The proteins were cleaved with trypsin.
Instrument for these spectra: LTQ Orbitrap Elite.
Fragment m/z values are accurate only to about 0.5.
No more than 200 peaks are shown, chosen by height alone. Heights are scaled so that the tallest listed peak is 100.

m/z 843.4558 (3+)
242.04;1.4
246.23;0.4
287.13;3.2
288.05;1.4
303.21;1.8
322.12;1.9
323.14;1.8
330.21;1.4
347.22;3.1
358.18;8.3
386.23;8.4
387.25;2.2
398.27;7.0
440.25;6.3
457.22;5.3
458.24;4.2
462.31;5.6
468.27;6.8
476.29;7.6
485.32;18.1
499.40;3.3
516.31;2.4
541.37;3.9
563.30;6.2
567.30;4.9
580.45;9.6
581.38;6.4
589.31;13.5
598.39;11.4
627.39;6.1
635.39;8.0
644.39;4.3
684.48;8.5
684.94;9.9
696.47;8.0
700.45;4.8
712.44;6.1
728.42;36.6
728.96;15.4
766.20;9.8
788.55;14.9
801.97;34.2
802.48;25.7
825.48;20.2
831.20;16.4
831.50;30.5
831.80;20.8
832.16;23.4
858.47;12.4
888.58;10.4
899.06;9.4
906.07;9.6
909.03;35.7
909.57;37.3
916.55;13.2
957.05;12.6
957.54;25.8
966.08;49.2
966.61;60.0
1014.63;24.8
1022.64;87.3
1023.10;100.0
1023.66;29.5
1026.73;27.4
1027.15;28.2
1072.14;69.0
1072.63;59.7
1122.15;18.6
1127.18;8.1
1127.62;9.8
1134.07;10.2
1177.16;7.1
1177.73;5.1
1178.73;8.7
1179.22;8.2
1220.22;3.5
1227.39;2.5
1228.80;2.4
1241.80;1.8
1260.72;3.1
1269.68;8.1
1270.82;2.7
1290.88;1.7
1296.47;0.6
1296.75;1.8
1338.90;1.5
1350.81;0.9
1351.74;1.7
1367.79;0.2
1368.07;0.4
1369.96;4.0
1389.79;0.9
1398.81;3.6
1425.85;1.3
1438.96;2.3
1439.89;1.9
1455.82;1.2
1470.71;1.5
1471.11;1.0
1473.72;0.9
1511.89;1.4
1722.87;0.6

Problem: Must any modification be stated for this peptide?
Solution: Negative.

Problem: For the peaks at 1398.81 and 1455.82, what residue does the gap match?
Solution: Peak-to-peak difference 57.01; matches glycine (G), residue mass 57.02.

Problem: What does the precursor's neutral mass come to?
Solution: Neutral mass: 2527.346 Da; formula: (m/z − 1.00728) × 3.

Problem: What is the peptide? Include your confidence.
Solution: TANVVLNTLFGEPTIAVDTHIFR
Est. probability: 0.99

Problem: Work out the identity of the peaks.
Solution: b3 = 287.13 | a4 = 358.18 | b4 = 386.23 | b4 iso1 = 387.25 | a5 = 457.22 | b5-NH3 = 468.27 | b5 = 485.32 | b6-H2O = 580.45 | b6 = 598.39 | y11^2 = 635.39 | y17^3 = 644.39 | a7 = 684.48 | b7 = 712.44 | y13^2 = 728.42 | y6 = 788.55 | y14^2 = 801.97 | y15^2 = 858.47 | y16^2 = 909.03 | y17-H2O^2 = 957.05 | y17^2 = 966.08 | y18^2 = 1022.64 | y19^2 = 1072.14 | b22^2 = 1177.73 | y21^2 = 1178.73 | y11 = 1269.68 | y11 iso1 = 1270.82 | y12 = 1398.81 | y13 = 1455.82

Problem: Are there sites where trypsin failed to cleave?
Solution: Missed cleavages: none.

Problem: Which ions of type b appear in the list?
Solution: b3, b4, b5, b6, b7 and b22.

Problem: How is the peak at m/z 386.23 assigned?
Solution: m/z 386.23 corresponds to b4, i.e. the first 4 residues (TANV), charge 1+.